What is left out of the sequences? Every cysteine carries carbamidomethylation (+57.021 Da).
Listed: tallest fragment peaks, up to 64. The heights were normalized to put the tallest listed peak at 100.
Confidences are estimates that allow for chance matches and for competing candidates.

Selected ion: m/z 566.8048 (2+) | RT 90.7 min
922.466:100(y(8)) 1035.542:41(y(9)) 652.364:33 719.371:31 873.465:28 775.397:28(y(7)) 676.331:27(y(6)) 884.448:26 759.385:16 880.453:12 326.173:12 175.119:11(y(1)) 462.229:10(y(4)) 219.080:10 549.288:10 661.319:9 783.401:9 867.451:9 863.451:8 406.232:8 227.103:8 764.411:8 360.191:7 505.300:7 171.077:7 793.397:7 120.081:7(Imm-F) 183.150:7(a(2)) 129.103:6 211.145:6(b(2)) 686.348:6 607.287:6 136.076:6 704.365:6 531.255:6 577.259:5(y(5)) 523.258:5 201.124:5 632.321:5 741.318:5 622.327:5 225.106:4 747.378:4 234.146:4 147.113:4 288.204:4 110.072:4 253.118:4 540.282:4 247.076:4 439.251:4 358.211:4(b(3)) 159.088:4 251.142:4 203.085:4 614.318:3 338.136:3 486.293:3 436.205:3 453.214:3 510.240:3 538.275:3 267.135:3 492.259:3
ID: PLFVVDEGTR
Assignment confidence: strong
Alternatives: none found
Modifications: none; Theoretical neutral mass: 1131.5924 Da; Share of listed intensity explained: 38%; Neutral mass: 1131.595 Da; Order taken from the database: E7-T9

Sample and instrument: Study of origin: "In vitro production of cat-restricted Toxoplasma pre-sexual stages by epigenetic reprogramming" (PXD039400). The study covers Homo sapiens and Toxoplasma gondii RH. Sample details: strain: RH AP2XII-1 mAID / AP2XI-2 mAID; material: infected human foreskin fibroblast cells; genotype: AP2XII-1 and AP2XI-2 conditional double knockdown (auxin-inducible degron); treatment: indole-3-acetic acid (AP2 depletion); time: 48 h; medium: DMEM with 10% fetal bovine serum. Peptides were generated by digestion with trypsin. Instrument of acquisition: Q Exactive HF.